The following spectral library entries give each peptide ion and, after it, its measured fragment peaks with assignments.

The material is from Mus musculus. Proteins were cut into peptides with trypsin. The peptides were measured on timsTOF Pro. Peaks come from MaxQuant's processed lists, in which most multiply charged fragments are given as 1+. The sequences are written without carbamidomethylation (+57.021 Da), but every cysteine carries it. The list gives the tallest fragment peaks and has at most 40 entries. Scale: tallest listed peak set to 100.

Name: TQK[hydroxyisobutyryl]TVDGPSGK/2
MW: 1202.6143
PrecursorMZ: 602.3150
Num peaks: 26
230.110 3 b2
316.184 1 internal-K[hydroxyisobutyryl]T
444.242 13 b3
488.761 1
497.310 1
545.293 3 b4
557.783 2
560.269 10 y6
561.252 1
583.820 1
585.796 2
626.353 1 b5-H2O
644.364 2 b5
659.338 9 y7
671.366 2
760.383 18 y8
798.407 1 b7-H2O
816.424 1 b7
886.522 1
974.515 26 y9
1102.567 8 y10
1124.545 3
1168.590 3
1184.626 4
1186.593 6
1203.622 100 precursor
Posterior probability: 90%

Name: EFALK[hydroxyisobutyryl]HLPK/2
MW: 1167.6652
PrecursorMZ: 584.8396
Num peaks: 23
244.166 2 y2
249.123 2 a2
277.117 2 b2
348.155 2 b3
357.249 1 y3
465.283 2 internal-LK[hydroxyisobutyryl]H
494.308 3 y4
649.402 3
708.440 10 y5
717.416 1
729.426 2
794.421 2 b6-H2O
812.428 3 b6
821.524 9 y6
892.561 17 y7
907.501 3 b7-H2O
925.514 7 b7
945.525 6
1039.631 4 y8
1058.604 2
1132.648 2
1150.662 39
1168.672 100 precursor
Posterior probability: 90%

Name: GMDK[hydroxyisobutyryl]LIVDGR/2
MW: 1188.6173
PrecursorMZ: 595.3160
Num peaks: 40
232.141 3 y2
304.096 1 b3
313.184 1
321.123 3
330.166 2 internal-DK[hydroxyisobutyryl]
446.236 29 y4
489.199 2
490.232 3 a4
494.781 2
500.217 4 b4-H2O
500.293 1
518.230 17 b4
559.320 55 y5
585.312 2
603.313 7
613.301 4 b5-H2O
618.348 1
631.312 28 b5
672.405 59 y6
716.409 1
717.409 2
726.383 6 b6-H2O
731.432 4
744.398 20 b6
747.399 2
843.462 7 b7
878.498 9
886.538 13 y7
888.544 3
989.523 2
1001.564 17 y8
1003.494 5
1003.557 1
1006.557 9
1039.520 2
1132.608 5 y9
1144.603 1
1171.620 22
1187.590 9
1189.624 100 precursor
Posterior probability: 90%